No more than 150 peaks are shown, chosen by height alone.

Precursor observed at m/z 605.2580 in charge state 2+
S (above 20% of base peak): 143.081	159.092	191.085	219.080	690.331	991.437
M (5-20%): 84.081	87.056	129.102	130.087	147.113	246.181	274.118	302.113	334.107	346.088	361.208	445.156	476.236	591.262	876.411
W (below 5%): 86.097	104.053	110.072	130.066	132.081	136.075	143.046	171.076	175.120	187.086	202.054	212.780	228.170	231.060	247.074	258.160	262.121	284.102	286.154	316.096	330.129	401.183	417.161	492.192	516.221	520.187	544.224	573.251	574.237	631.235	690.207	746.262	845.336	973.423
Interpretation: SMDWVDDDVK (near certain, 99%)
Elemental formula: C51H76N12O20S; Calculated monoisotopic mass: 1208.5020 Da; Precursor mass error: -0.4 ppm; Bonds covered: 8 of 9; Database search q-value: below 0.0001; Residues the ladder does not order: S1-M2
Peak labels: 191.085 [a2] | 991.437 [y8] | 690.331 [y6] | 159.092 [immonium W] | 219.080 [b2] | 246.181 [y2] | 591.262 [y5] | 334.107 [b3] | 876.411 [y7] | 302.113 [internal DW] | 274.118 [internal DW-CO] | 445.156 [internal VDDD] | 147.113 [y1] | 129.102 [y1-H2O] | 346.088 [internal DDD] | 476.236 [y4] | 84.081 [immonium K-NH3] | 130.087 [y1-NH3] | 361.208 [y3] | 247.074 [internal MD] | 104.053 [immonium M] | 401.183 [internal DWV] | 258.160 [internal WV-CO] | 973.423 [y8-H2O] | 492.192 [a4] | 228.170 [y2-H2O] | 520.187 [b4] | 316.096 [b3-H2O] | 286.154 [internal WV] | 573.251 [y5-H2O] | 574.237 [y5-NH3] | 330.129 [internal VDD] | 231.060 [internal DD]

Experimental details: Derived from Microbacterium sp. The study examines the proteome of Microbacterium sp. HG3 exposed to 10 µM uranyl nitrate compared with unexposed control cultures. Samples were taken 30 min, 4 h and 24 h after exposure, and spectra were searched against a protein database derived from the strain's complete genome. Conditions of this sample: strain: HG3. The digestion used trypsin. Which instrument? Q Exactive HF.